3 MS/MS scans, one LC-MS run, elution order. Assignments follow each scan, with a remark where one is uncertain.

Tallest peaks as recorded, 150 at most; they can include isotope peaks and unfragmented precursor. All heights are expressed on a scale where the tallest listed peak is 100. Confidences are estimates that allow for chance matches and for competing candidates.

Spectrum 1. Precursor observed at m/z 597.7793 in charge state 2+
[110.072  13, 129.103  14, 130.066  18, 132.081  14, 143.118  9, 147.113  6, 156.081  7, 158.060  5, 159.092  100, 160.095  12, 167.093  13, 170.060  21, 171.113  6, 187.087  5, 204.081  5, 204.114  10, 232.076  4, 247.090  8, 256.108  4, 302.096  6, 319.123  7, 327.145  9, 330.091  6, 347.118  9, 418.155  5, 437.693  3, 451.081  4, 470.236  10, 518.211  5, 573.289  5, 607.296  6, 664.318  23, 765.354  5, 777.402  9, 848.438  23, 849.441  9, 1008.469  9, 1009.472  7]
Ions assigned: y1 (147.11), y3 (470.24), y4 (607.30), y5 (664.32), y6 (777.40), y7 (848.44), y8 (1008.47), b2 (347.12), b3 (418.16), y1-H2O (129.10), a2 (319.12), int(IG-CO) (143.12), int(IG) (171.11), int(C[Carbamidomethyl]A-CO) (204.08), int(C[Carbamidomethyl]A) (232.08), int(GHH[Carbamidomethyl]E) (518.21), H immonium (110.07), W immonium (159.09), W immonium iso1 (160.10), y7 iso1 (849.44), y8 iso1 (1009.47)
Candidates:
#1 WC[Carbamidomethyl]AIGHH[Carbamidomethyl]EK - 0.55
#2 WC[Carbamidomethyl]AIGHHE[Carbamidomethyl]K - 0.20
Positional isomers that this scan does not fully resolve.

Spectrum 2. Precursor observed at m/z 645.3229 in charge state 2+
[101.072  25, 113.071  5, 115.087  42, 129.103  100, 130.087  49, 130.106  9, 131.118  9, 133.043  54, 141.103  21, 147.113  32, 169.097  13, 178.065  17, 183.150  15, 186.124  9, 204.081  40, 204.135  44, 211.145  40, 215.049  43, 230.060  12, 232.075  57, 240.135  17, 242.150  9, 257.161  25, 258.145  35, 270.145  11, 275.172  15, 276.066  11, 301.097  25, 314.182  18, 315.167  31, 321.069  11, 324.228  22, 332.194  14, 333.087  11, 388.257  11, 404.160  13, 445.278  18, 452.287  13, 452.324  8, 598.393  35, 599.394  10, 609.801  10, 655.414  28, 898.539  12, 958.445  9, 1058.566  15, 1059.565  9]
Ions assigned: y1 (147.11), y2 (275.17), y3 (388.26), y5 (598.39), y7 (898.54), y8 (1058.57), y9++ (609.80), b2 (232.08), y1-H2O (129.10), y1-NH3 (130.09), y2-H2O (257.16), y2-NH3 (258.15), a2 (204.08), int(PLL) (324.23), int(PLLQ) (452.29), Q immonium (101.07), C(cam) immonium (133.04), y1-H2O iso1 (130.11), y5 iso1 (599.39), y8 iso1 (1059.57)
Candidates:
#1 AC[Carbamidomethyl]C[Carbamidomethyl]DK[Carbamidomethyl]PLLQK - 0.45
#2 AC[Carbamidomethyl]C[Carbamidomethyl]D[Carbamidomethyl]KPLLQK - 0.25
Positional isomers that this scan does not fully resolve.

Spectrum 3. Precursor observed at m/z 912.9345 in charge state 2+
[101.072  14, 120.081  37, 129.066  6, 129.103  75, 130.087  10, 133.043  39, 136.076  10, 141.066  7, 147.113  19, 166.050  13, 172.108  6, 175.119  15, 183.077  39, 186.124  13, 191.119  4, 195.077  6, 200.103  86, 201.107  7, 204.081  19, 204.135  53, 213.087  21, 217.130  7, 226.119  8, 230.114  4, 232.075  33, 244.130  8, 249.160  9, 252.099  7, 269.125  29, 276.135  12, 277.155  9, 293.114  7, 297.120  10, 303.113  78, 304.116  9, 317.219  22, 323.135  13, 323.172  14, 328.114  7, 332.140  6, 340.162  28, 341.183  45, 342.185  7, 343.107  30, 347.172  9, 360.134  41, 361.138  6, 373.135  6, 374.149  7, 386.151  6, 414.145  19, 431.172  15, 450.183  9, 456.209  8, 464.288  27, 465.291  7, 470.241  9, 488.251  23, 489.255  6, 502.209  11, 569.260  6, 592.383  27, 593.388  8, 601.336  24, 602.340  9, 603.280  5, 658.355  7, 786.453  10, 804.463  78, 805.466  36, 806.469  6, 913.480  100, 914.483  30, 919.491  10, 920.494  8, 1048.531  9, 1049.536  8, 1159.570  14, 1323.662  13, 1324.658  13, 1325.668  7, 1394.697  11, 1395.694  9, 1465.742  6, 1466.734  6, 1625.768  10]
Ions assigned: y1 (147.11), y2 (204.14), y3 (317.22), y4 (464.29), y5 (592.38), y7 (804.46), y8 (919.49), y9 (1048.53), y11 (1323.66), y12 (1394.70), y13 (1465.74), y14 (1625.77), b2 (200.10), b3 (360.13), b4 (431.17), b5 (502.21), y1-H2O (129.10), y1-NH3 (130.09), y2-H2O (186.12), y7-H2O (786.45), y10-NH3 (1159.57), b2-NH3 (183.08), b3-NH3 (343.11), b4-NH3 (414.15), a2 (172.11), a3 (332.14), int(C[Carbamidomethyl]A-CO) (204.08), int(DP) (213.09), int(C[Carbamidomethyl]A) (232.08), int(DK) (244.13), int(FQ) (276.14), int(C[Carbamidomethyl]AA) (303.11), int(DPD) (328.11), int(PDK) (341.18), int(AFQ) (347.17), int(QED) (373.14), int(C[Carbamidomethyl]AAF) (450.18), int(DPDK) (456.21), int(PDKF) (488.25), int(PDKFL) (601.34), int(PDKFLG) (658.36), Q immonium (101.07), F immonium (120.08), C(cam) immonium (133.04), b2 iso1 (201.11), int(C[Carbamidomethyl]AA) iso1 (304.12), int(PDK) iso1 (342.19), b3 iso1 (361.14), y4 iso1 (465.29), int(PDKF) iso1 (489.26), y5 iso1 (593.39), int(PDKFL) iso1 (602.34), y7 iso1 (805.47), y7 iso2 (806.47), y8 iso1 (920.49), y9 iso1 (1049.54), y11 iso1 (1324.66), y11 iso2 (1325.67), y12 iso1 (1395.69), y13 iso1 (1466.73)
Candidates:
#1 AQC[Carbamidomethyl]AAFQEDPDKFLGK - 0.99

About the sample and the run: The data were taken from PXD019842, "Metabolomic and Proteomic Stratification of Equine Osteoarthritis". The sample originates from Equus caballus. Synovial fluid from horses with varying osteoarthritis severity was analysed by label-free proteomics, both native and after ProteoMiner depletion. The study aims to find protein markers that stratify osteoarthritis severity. The sample: material: synovial fluid; extract: native (no depletion). The peptides result from digestion with trypsin. The data come from Q Exactive.